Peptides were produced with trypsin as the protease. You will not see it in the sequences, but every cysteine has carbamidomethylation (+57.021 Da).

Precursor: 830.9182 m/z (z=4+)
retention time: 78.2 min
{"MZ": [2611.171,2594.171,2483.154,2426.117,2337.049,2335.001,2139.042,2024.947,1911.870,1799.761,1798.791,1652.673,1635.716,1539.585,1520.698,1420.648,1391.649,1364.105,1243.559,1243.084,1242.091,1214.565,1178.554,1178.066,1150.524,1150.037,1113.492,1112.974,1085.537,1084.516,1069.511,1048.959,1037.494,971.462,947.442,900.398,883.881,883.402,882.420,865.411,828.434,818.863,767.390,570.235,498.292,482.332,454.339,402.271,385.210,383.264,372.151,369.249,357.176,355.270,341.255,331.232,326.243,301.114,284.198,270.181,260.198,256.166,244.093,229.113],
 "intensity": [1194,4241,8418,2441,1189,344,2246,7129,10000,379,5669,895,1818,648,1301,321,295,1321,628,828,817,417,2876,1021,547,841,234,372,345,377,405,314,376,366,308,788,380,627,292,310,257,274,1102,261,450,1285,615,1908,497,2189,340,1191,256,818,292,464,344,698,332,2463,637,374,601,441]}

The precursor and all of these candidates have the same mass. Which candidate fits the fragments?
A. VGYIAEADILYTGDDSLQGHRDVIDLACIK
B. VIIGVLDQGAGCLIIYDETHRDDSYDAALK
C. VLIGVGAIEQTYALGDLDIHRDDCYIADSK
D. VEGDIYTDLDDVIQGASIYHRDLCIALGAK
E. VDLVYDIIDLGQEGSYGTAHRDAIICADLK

Select B (VIIGVLDQGAGCLIIYDETHRDDSYDAALK). The b and y ion matches total 1 for A, 20 for B, 4 for C, 0 for D and 1 for E.

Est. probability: 0.99
Assigned peaks: 1911.870 [y16], 2483.154 [y22], 2024.947 [y17], 1798.791 [y15], 2594.171 [y23-NH3], 270.181 [IGV internal], 2426.117 [y21], 383.264 [b4], 402.271 [y4], 1635.716 [y14], 1520.698 [y13], 482.332 [b5], 2611.171 [y23], 2337.049 [y20-H2O], 767.390 [y7], 1178.066 [y20++], 355.270 [a4], 1242.091 [y22++], 301.114 [DQG internal], 260.198 [y2], 454.339 [a5], 244.093 [DQ internal], 385.210 [GVLD internal], 331.232 [y3], 1069.511 [y18++], 256.166 [AAL internal], 326.243 [b3], 372.151 [DQGA internal], 284.198 [IIG internal], 947.442 [y16-H2O++], 1391.649 [y12], 882.420 [y8], 357.176 [LDQ internal]